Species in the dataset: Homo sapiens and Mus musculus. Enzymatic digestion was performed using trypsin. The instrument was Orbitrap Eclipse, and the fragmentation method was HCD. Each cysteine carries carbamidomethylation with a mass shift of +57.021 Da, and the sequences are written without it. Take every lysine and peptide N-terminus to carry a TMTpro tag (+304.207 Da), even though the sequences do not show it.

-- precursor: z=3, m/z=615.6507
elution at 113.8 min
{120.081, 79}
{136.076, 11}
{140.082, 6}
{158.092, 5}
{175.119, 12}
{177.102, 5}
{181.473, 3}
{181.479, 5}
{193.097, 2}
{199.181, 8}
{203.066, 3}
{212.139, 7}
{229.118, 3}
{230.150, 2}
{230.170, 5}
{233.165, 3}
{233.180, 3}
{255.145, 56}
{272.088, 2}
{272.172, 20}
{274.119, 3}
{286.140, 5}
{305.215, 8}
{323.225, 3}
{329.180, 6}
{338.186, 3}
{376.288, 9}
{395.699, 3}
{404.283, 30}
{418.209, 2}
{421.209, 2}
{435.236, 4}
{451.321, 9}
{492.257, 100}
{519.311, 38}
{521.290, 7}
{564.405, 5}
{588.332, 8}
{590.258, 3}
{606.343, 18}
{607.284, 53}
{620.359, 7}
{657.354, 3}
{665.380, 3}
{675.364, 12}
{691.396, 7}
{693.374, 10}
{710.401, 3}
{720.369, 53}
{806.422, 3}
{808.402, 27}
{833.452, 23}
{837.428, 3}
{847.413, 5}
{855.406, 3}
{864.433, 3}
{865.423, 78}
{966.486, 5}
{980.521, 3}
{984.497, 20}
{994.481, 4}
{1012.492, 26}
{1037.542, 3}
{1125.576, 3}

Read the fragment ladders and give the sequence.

Neutral mass 1843.930 Da (precursor m/z 615.6507, 3+).

For the y series, read from the C-terminus and start from water plus a proton (19.018):
y1 175.119: +156.101 = R
y2 272.172: +97.053 = P
y3 435.236: +163.064 = Y
y4 492.257: +57.021 = G
y5 607.284: +115.027 = D
y6 720.369: +113.085 = L/I
y7 833.452: +113.083 = L/I
y8 980.521: +147.069 = F
y9 1037.542: +57.021 = G
Subtracting the last y ion from MH+: 807.40 = a gap of unknown composition

b ladder, starting at 1.007 for a proton, read from the N-terminus:
b1 404.283: +403.276 = V with the terminal +304.21
b2 519.311: +115.028 = D
b3 606.343: +87.032 = S
b4 693.374: +87.031 = S
b5 808.402: +115.028 = tentatively D
b6 865.423: +57.021 = G
b7 1012.492: +147.069 = F
b8 1125.576: +113.084 = L/I

Reading, N- to C-terminus: VDSS[115.028 Da]GFLLDGYPR (unresolved stretches are given as masses). L is written for L/I.

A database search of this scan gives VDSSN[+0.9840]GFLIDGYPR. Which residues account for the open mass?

The gap of 115.028 is N[+0.9840], calculated 115.027.
Calculated mass 1843.928 Da; observed 1843.930 Da.

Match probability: 99%
Interpreted peaks: 175.119 y1 | 272.172 y2 | 435.236 y3 | 492.257 y4 | 607.284 y5 | 720.369 y6 | 833.452 y7 | 980.521 y8 | 1037.542 y9 | 404.283 b1 | 519.311 b2 | 606.343 b3 | 693.374 b4 | 808.402 b5 | 865.423 b6 | 1012.492 b7 | 1125.576 b8 | 158.092 y1-NH3 | 255.145 y2-NH3 | 418.209 y3-NH3 | 590.258 y5-NH3 | 588.332 b3-H2O | 675.364 b4-H2O | 847.413 b6-H2O | 994.481 b7-H2O | 376.288 a1 | 665.380 a4 | 837.428 a6 | 984.497 a7 | 203.066 int DS | 229.118 int ID | 286.140 int IDG | 120.081 F immonium | 136.076 Y immonium | 305.215 whole tag